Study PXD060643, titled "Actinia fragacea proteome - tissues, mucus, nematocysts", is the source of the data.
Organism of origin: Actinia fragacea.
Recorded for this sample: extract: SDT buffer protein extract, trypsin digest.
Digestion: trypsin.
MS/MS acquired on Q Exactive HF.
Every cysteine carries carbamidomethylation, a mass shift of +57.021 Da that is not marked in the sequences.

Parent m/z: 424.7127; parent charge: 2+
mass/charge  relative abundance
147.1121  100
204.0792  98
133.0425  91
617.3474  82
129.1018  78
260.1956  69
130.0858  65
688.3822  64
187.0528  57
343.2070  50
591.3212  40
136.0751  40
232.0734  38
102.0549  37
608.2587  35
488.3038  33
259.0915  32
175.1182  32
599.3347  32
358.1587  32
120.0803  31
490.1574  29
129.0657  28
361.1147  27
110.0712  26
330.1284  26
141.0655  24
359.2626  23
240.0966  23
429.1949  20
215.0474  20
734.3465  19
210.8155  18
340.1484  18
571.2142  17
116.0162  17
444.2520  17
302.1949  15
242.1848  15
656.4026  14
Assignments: 147.1121 -> y1 +K, 260.1956 -> y2 +L, 359.2626 -> y3 +V, 488.3038 -> y4 +E, 617.3474 -> y5 +E, 688.3822 -> y6 +A, 232.0734 -> b2 +CA, 361.1147 -> b3 +E, 490.1574 -> b4 +E, 129.1018 -> y1-H2O, 130.0858 -> y1-NH3, 242.1848 -> y2-H2O, 599.3347 -> y5-H2O, 571.2142 -> b5-H2O, 133.0425 -> a1, 204.0792 -> a2, 259.0915 -> EE internal, 330.1284 -> AEE internal, 340.1484 -> EEV-H2O internal, 358.1587 -> EEV internal, 429.1949 -> AEEV internal, 102.0549 -> immonium E
Ranking: {"CAEEVLK": 0.99}
Calculated mass: 847.4110 Da; Error: -0.1 ppm; Intensity explained: 67%; Bonds covered: 6 of 6; Measured neutral mass: 847.411 Da; Order not shown by the fragments: none